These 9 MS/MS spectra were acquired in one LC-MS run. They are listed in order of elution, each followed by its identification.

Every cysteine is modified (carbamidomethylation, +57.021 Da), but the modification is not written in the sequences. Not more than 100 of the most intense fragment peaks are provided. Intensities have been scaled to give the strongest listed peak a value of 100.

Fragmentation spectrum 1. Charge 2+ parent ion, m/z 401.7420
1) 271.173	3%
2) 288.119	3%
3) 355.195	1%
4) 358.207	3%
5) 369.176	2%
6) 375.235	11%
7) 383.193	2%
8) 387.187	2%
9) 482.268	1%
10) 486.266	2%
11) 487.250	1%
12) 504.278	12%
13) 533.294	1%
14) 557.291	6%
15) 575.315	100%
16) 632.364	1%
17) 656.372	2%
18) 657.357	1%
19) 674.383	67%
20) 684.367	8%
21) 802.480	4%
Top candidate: KVAESIR
Confidence in the match: 99%
Monoisotopic mass: 801.4709 Da | Observed mass: 801.469 Da | Order taken from the database: S5-R7
Fragment ions: y3 375.24 | y4 504.28 | y5 575.32 | y6 674.38 | y2-NH3 271.17 | y3-NH3 358.21 | y4-H2O 486.27 | y4-NH3 487.25 | y6-H2O 656.37 | y6-NH3 657.36 | prec 802.48 | AES internal 288.12 | VAES internal 387.19

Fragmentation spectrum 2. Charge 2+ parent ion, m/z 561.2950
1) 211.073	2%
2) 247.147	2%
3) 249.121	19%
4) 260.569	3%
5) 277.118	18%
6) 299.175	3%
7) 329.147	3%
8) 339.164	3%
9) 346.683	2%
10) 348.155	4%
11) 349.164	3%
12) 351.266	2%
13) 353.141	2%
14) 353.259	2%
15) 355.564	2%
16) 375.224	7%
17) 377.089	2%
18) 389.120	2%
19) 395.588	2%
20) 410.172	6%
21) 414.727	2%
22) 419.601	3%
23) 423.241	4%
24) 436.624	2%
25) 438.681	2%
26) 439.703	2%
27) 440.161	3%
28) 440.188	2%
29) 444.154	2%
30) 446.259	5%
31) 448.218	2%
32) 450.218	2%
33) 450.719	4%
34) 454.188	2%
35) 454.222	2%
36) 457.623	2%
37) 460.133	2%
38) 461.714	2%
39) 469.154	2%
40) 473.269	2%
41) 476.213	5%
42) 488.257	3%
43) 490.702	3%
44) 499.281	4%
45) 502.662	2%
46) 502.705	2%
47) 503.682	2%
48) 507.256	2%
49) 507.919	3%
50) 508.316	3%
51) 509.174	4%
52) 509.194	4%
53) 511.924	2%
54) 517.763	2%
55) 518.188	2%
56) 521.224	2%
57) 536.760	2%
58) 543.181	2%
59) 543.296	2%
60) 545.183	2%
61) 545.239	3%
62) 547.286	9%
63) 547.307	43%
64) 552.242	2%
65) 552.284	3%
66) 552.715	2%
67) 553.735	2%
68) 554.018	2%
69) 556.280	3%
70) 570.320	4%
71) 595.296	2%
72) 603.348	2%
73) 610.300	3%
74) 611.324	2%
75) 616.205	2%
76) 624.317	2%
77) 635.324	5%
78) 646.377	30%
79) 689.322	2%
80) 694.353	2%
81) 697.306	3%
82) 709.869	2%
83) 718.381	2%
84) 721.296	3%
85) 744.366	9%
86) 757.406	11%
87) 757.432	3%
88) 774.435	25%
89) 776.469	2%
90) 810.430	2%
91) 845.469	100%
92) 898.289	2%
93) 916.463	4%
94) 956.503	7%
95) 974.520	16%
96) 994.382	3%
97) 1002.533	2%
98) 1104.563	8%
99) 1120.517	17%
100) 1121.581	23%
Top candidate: FEAQVTAVEK
Confidence in the match: 99%
Monoisotopic mass: 1120.5764 Da | Observed mass: 1120.575 Da | Order taken from the database: V8-K10
Fragment ions: y3 375.22 | y4 446.26 | y5 547.31 | y6 646.38 | y7 774.44 | y8 845.47 | y8++ 423.24 | y9 974.52 | b2 277.12 | b3 348.16 | b4 476.21 | y7-NH3 757.41 | y8-NH3++ 414.73 | y9-H2O 956.50 | a2 249.12 | a4 448.22 | prec-H2O++ 552.28 | prec 1121.58 | EAQ internal 329.15

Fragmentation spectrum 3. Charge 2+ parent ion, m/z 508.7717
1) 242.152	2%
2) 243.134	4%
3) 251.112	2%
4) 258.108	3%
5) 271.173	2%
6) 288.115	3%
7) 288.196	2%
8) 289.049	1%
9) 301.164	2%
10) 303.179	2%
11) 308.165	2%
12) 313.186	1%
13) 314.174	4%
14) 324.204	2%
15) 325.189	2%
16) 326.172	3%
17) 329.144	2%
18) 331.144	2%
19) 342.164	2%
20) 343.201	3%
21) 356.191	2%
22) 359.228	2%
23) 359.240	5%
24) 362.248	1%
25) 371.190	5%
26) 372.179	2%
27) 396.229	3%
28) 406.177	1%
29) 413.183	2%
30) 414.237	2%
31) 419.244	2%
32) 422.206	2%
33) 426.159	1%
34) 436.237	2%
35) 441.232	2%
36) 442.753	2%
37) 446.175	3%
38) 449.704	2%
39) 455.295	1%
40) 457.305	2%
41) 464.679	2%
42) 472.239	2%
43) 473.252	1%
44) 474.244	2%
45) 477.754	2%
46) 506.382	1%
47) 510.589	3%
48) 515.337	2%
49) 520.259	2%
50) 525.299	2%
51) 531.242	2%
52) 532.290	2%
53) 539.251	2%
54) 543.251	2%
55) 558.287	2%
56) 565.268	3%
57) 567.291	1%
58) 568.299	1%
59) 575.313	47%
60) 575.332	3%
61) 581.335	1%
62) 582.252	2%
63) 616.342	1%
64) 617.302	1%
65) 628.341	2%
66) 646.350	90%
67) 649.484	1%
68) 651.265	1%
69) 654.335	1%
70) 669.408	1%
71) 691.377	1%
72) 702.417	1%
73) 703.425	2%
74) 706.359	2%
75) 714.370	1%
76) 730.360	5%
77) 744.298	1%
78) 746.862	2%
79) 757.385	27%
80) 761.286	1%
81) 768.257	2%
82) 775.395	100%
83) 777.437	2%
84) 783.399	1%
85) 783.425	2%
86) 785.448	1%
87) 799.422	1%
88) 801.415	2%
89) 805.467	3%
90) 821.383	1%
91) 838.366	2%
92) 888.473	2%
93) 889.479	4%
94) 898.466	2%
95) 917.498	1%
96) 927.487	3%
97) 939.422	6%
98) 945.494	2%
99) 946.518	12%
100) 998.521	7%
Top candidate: AGIEATDALR
Confidence in the match: 99%
Monoisotopic mass: 1015.5298 Da | Observed mass: 1015.529 Da | Order taken from the database: T6-D7, A8-R10
Fragment ions: y3 359.24 | y5 575.31 | y6 646.35 | y7 775.40 | y8 888.47 | y9 945.49 | y9++ 473.25 | b3 242.15 | b4 371.19 | y2-NH3 271.17 | y5-NH3 558.29 | y6-H2O 628.34 | y7-H2O 757.39 | y9-H2O 927.49 | IE internal 243.13

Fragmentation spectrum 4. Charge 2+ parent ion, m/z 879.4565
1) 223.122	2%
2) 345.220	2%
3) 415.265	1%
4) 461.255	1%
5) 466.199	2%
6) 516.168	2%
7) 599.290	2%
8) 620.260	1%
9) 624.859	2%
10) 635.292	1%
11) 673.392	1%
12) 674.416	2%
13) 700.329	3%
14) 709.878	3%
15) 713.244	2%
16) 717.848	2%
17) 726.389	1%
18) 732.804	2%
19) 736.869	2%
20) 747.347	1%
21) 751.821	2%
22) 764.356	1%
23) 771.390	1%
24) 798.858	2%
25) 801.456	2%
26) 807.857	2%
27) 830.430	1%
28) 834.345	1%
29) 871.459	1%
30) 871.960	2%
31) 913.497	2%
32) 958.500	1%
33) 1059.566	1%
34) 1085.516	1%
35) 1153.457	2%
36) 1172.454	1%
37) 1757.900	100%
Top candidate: EKALEEAGEQASVALGR
Confidence in the match: 90%
Monoisotopic mass: 1756.8955 Da | Observed mass: 1756.898 Da | Order taken from the database: E1-A7, G8-E9, A11-A14, L15-R17
Fragment ions: y3 345.22 | y7 673.39 | y8 801.46 | b7 771.39 | b10 1085.52 | prec 1757.90

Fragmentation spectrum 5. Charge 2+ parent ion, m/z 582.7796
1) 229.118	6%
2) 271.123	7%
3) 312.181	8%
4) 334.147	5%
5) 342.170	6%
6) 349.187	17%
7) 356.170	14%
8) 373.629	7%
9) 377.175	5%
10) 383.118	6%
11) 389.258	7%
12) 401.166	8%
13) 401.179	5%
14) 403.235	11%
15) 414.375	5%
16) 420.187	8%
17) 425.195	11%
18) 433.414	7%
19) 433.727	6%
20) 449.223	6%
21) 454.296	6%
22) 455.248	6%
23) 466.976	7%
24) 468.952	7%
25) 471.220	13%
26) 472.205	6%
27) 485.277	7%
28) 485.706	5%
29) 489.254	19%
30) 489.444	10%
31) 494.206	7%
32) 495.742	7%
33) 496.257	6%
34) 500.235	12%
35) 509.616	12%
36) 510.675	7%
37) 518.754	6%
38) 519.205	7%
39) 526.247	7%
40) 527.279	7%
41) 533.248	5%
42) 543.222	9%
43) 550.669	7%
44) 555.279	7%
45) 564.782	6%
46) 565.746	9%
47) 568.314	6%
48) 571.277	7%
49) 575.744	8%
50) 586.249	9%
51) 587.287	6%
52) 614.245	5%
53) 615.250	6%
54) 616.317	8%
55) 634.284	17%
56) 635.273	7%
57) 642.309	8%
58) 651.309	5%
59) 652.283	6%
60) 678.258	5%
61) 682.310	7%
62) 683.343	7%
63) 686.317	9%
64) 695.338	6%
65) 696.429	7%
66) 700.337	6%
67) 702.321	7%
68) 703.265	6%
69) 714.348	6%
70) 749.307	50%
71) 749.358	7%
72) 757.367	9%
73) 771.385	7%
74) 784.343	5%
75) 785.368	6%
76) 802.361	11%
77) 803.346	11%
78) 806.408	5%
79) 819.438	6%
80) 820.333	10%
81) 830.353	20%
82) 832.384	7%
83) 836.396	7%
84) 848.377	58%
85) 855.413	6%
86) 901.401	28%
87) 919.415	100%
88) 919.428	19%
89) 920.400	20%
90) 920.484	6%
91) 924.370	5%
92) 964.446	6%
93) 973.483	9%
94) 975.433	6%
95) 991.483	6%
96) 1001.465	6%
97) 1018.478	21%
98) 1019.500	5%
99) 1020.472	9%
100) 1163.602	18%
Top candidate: YGGVAADDVAVAG
Confidence in the match: 99%
Monoisotopic mass: 1163.5459 Da | Observed mass: 1163.545 Da | Order taken from the database: Y1-V4, A5-D7, A12-G13
Fragment ions: b4 377.18 | b7 634.28 | b8 749.31 | b9 848.38 | b10 919.42 | b11 1018.48 | b9-H2O 830.35 | b10-H2O 901.40 | a4 349.19 | ADDV internal 401.17

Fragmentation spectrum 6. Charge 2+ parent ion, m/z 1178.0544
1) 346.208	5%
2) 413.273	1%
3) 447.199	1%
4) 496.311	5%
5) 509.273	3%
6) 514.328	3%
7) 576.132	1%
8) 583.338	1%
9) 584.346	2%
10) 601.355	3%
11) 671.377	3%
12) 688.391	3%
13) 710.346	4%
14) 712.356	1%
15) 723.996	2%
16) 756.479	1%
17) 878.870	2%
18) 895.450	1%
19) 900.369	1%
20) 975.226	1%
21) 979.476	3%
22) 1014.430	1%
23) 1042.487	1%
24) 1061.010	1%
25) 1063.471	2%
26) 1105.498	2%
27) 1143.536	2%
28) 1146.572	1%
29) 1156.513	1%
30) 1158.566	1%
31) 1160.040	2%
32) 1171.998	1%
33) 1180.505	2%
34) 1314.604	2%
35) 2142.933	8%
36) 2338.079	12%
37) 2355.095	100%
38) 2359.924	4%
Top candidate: IVVTTSSSGM[Oxidation]YGNFGQSNYGAAK
Confidence in the match: 90%
Monoisotopic mass: 2354.0849 Da | Observed mass: 2354.094 Da | Order taken from the database: I1-V2, V3-T4, S8-M10, Y11-N13, F14-Q16, S17-N18, G20-K23
Fragment ions: y4 346.21 | y5 509.27 | y7 710.35 | y10 1042.49 | y21 2142.93 | b4 413.27 | b5 514.33 | b6 601.36 | b7 688.39 | b10 979.48 | y21-NH3++ 1063.47 | b5-H2O 496.31 | b6-H2O 583.34 | prec 2355.10 | NFGQ internal 447.20

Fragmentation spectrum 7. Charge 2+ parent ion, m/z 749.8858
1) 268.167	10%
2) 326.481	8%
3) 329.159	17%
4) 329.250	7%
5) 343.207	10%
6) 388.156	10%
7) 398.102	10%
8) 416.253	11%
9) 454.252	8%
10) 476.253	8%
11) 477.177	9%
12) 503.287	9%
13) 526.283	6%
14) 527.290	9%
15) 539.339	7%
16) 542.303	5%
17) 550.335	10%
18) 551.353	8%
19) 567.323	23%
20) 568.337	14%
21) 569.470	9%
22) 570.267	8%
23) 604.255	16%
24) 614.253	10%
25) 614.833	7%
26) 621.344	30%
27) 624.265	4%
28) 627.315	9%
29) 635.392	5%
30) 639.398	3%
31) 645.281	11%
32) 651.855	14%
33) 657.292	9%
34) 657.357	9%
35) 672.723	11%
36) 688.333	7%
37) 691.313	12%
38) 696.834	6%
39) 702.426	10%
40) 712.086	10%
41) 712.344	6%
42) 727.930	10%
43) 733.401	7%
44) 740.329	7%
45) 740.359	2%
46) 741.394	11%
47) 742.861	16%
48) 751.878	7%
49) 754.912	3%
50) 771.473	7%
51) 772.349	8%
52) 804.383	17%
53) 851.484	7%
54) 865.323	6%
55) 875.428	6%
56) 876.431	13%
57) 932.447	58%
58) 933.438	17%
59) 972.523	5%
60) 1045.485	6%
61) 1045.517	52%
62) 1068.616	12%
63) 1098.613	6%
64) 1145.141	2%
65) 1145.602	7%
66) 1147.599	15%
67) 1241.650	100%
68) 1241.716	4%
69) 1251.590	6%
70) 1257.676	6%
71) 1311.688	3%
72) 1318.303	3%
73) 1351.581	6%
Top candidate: WAPVLGALSGDEGAR
Confidence in the match: 90%
Monoisotopic mass: 1497.7576 Da | Observed mass: 1497.757 Da | Order taken from the database: W1-A2, P3-V4, S9-R15
Fragment ions: y7 691.31 | y8 804.38 | y9 875.43 | y10 932.45 | y11 1045.52 | y13 1241.65 | b4 454.25 | b5 567.32 | a5 539.34 | APV internal 268.17 | PVLGAL internal 551.35

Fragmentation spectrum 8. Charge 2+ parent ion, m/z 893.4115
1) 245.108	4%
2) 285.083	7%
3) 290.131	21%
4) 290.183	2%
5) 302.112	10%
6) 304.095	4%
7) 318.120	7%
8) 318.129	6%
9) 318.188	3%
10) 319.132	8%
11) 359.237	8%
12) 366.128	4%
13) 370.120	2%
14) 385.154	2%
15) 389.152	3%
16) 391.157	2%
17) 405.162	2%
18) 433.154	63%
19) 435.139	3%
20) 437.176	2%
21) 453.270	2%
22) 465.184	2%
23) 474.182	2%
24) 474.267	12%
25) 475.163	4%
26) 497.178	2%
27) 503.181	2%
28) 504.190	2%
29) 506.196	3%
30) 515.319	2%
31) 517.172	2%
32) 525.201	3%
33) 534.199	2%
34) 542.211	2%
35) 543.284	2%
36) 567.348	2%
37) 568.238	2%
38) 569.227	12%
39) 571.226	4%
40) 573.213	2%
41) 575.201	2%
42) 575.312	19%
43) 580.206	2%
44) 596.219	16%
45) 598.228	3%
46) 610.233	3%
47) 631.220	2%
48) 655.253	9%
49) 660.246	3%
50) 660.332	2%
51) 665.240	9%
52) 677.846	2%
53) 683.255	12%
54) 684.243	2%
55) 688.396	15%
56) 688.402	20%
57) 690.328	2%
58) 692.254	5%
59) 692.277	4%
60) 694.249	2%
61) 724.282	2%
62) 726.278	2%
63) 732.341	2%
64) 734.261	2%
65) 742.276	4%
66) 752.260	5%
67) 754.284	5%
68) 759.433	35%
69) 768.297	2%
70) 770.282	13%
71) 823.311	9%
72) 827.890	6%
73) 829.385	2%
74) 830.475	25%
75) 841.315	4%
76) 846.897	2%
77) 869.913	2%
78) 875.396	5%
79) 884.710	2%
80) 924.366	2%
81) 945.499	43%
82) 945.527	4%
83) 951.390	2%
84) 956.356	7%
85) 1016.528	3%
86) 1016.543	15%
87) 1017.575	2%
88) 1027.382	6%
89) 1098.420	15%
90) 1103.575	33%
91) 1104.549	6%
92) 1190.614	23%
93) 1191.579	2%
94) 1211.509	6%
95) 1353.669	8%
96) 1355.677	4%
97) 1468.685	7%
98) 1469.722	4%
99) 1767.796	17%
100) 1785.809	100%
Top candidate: MWDYSSADAALTDALR
Confidence in the match: 99%
Monoisotopic mass: 1784.8039 Da | Observed mass: 1784.808 Da | Order taken from the database: A14-R16
Fragment ions: y3 359.24 | y4 474.27 | y5 575.31 | y6 688.40 | y7 759.43 | y8 830.48 | y9 945.50 | y10 1016.54 | y11 1103.58 | y12 1190.61 | y13 1353.67 | y14 1468.69 | y15++ 827.89 | b2 318.13 | b3 433.15 | b4 596.22 | b5 683.26 | b6 770.28 | b7 841.32 | b8 956.36 | b9 1027.38 | b10 1098.42 | b11 1211.51 | y11-H2O++ 543.28 | b5-H2O 665.24 | b6-H2O 752.26 | b7-H2O 823.31 | a2 290.13 | a3 405.16 | a5 655.25 | prec 1785.81 | WD internal 302.11 | DYS internal 366.13

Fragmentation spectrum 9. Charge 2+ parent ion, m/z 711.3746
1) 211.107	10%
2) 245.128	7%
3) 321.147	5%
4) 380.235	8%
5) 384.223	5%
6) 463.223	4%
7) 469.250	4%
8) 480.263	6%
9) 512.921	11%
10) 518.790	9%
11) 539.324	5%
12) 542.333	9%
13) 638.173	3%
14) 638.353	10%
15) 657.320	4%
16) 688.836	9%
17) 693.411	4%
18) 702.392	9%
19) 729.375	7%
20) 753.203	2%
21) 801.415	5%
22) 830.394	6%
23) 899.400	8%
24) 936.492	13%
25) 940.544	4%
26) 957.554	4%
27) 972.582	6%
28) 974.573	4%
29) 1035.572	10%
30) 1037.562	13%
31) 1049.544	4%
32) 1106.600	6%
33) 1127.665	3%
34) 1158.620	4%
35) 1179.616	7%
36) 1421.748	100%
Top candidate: FPAGLEDVLAAYR
Confidence in the match: 90%
Monoisotopic mass: 1420.7351 Da | Observed mass: 1420.735 Da | Order taken from the database: F1-A3, G4-L5, E6-L9, A10-R13
Fragment ions: y4 480.26 | y8 936.49 | y10 1106.60

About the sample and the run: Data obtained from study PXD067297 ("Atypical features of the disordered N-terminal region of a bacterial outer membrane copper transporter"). The sample comes from Caulobacter vibrioides NA1000. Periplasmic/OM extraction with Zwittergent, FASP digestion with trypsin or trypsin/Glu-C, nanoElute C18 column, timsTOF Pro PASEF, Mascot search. The sample: strain: NA1000; medium: PYE. Protease: trypsin. The instrument was timsTOF Pro.